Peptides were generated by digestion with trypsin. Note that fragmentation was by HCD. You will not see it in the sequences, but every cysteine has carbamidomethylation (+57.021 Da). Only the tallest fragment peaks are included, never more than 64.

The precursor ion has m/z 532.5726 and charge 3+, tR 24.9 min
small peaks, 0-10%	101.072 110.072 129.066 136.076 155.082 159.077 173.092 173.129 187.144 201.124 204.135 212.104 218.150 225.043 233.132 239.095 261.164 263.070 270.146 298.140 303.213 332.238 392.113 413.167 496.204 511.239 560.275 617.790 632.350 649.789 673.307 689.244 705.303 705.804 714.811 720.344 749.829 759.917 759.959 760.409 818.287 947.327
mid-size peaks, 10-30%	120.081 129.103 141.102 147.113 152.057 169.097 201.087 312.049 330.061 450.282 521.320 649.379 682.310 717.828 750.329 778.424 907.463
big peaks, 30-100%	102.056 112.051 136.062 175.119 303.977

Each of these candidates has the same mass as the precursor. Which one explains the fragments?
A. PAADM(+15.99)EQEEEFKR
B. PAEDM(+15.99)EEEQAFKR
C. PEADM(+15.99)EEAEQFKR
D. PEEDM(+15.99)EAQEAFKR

B, peptide PAEDM(+15.99)EEEQAFKR. Series b and y, matched ions: 5 for A, 16 for B, 11 for C and 8 for D.

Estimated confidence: 99%
Labelled peaks:
  175.119 y1
  303.213 y2
  450.282 y3
  521.320 y4
  261.164 y4^2+
  649.379 y5
  778.424 y6
  907.463 y7
  649.789 y10^2+
  749.829 y12^2+
  169.097 b2
  298.140 b3
  413.167 b4
  689.244 b6
  818.287 b7
  947.327 b8
  632.350 y5-NH3
  760.409 y6-H2O
  617.790 y10-CH4SO^2+
  705.303 y11-H2O^2+
  717.828 y12-CH4SO^2+
  496.204 b5-CH4SO
  141.102 a2
  270.146 a3
  511.239 prec-CH4SO^3+
  392.113 EDM(+15.99) internal
  101.072 immonium Q
  102.056 immonium E
  120.081 immonium F
  705.804 y11-H2O^2+ M+1